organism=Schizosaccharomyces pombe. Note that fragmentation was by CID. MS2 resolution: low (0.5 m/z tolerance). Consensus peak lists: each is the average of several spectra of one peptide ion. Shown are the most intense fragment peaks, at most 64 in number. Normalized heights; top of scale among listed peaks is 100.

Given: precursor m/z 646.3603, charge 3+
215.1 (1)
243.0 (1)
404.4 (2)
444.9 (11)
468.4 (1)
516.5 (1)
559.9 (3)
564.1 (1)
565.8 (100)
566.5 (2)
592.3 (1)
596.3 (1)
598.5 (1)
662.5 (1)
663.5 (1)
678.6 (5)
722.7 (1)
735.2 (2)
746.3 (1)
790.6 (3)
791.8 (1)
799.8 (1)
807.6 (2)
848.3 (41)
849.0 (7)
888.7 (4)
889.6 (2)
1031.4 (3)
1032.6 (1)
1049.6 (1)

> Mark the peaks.
888.7 (y8); 444.9 (y8++); 678.6 (y12++); 848.3 (y15++ +PEL); 807.6 (b7); 559.9 (y15-H2O+++); 565.8 (y10++ or y15+++); 889.6 (y8 isotope)

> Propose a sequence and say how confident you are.
EIPELKPIEPEAIMISK (0.99)